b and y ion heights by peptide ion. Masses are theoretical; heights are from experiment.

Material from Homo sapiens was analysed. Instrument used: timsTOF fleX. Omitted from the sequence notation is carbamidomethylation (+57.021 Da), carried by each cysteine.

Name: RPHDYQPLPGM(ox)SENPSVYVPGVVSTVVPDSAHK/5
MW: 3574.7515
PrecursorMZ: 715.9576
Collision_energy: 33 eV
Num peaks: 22
254.161 418 b2
399.188 546 b6(2+)
504.257 666 b8(2+)
506.247 239 b4
648.351 546 y13(2+)
654.321 512 y6
654.811 470 b11(2+)
669.310 171 b5
696.878 999 y14(2+)
746.412 589 y15(2+)
753.389 478 y7
762.849 367 b13(2+)
797.369 273 b6
819.870 401 b14(2+)
877.478 367 y17(2+)
911.912 538 b16(2+)
961.447 777 b17(2+)
969.520 666 y19(2+)
1007.506 85 b8
1042.978 324 b18(2+)
1412.192 77 b26(2+)
1524.690 555 b13

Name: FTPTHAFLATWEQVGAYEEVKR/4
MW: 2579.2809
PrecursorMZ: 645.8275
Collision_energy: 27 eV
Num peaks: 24
402.282 500 y3
458.240 605 b8(2+)
476.248 999 y8(2+)
525.783 324 y9(2+)
531.325 457 y4
589.812 408 y10(2+)
654.333 584 y11(2+)
655.320 63 b6
660.367 331 y5
747.373 127 y12(2+)
765.872 394 b13(2+)
797.897 520 y13(2+)
802.388 492 b7
823.431 528 y6
833.415 408 y14(2+)
889.957 345 y15(2+)
894.468 91 y7
915.472 478 b8
951.489 633 y8
986.509 239 b9
1050.558 352 y9
1087.557 345 b10
1273.636 141 b11
1307.659 366 y11

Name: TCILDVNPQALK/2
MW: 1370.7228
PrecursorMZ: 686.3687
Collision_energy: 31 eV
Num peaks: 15
262.086 550 b2
331.234 999 y3
375.170 483 b3
459.293 864 y4
488.254 202 b4
556.345 775 y5
603.281 505 b5
670.388 573 y6
702.349 213 b6
769.457 606 y7
816.392 247 b7
884.484 763 y8
997.568 550 y9
1110.652 573 y10
1112.541 123 b10

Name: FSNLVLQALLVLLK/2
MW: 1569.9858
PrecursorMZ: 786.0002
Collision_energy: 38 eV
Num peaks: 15
373.281 783 y3
462.235 647 b4
472.349 397 y4
561.303 772 b5
585.433 931 y5
674.387 340 b6
698.517 420 y6
769.555 829 y7
802.446 318 b7
873.483 397 b8
897.613 465 y8
986.567 534 b9
1010.697 999 y9
1109.766 114 y10
1222.850 488 y11

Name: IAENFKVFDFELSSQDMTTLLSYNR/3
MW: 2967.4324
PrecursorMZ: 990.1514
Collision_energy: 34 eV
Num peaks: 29
452.225 653 y3
532.774 539 b9(2+)
539.257 999 y4
607.298 446 y10(2+)
652.341 453 y5
670.830 306 b11(2+)
671.327 453 y11(2+)
703.377 173 b6
727.372 513 b12(2+)
758.359 420 y13(2+)
765.425 500 y6
770.888 619 b13(2+)
814.901 446 y14(2+)
866.473 220 y7
878.433 326 b15(2+)
935.947 480 b16(2+)
949.514 160 b8
952.957 433 y16(2+)
967.521 260 y8
1001.467 433 b17(2+)
1051.991 300 b18(2+)
1098.561 280 y9
1102.514 473 b19(2+)
1159.057 440 b20(2+)
1213.588 500 y10
1215.599 333 b21(2+)
1341.647 180 y11
1392.663 266 y23(2+)
1453.736 280 b12

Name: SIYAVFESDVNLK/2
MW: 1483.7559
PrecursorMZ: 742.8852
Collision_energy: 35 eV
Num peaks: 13
364.187 432 b3
374.240 203 y3
435.224 449 b4
473.308 381 y4
534.292 245 b5
588.335 372 y5
675.367 652 y6
681.361 330 b6
804.410 999 y7
951.478 855 y8
1050.547 728 y9
1121.584 576 y10
1284.647 390 y11

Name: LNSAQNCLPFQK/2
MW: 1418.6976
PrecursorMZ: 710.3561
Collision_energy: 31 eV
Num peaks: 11
386.203 560 b4
514.262 707 b5
519.293 999 y4
632.377 536 y5
792.407 573 y6
901.420 585 b8
906.450 670 y7
1034.509 560 y8
1105.546 353 y9
1192.578 707 y10
1273.599 219 b11

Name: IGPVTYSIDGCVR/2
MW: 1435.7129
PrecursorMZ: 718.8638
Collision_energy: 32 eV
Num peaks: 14
367.234 456 b4
468.282 384 b5
491.239 217 y4
606.266 449 y5
631.345 282 b6
718.377 767 b7
719.350 203 y6
806.383 999 y7
831.461 333 b8
946.488 224 b9
969.446 290 y8
1070.494 65 y9
1163.540 463 b11
1323.636 492 y12

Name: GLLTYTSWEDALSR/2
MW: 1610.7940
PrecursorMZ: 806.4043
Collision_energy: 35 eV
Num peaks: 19
262.151 451 y2
284.197 637 b3
375.235 539 y3
385.245 681 b4
446.272 460 y4
548.308 539 b5
561.299 637 y5
649.356 407 b6
690.342 663 y6
736.388 371 b7
876.421 248 y7
922.467 389 b8
963.453 707 y8
1051.510 212 b9
1064.501 999 y9
1227.564 575 y10
1328.612 310 y11
1350.658 88 b12
1441.696 80 y12

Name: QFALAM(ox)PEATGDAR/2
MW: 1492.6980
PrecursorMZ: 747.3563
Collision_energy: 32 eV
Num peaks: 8
276.134 842 b2
531.293 566 b5
590.289 277 y6
678.328 481 b6
816.385 999 y8
963.420 530 y9
1034.457 132 y10
1218.578 493 y12

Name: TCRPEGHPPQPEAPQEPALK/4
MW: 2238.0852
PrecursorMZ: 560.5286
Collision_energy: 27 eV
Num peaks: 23
331.234 372 y3
391.724 478 y7(2+)
418.187 273 b3
419.685 242 b7(2+)
427.243 999 y8(2+)
428.287 279 y4
468.211 292 b8(2+)
540.290 472 y10(2+)
557.329 217 y5
580.767 912 b10(2+)
629.293 348 b11(2+)
644.282 273 b5
652.846 416 y12(2+)
685.388 298 y6
693.815 434 b12(2+)
729.333 552 b13(2+)
782.441 534 y7
838.362 546 b7
853.478 620 y8
906.410 341 b16(2+)
935.415 341 b8
982.520 267 y9
1160.527 56 b10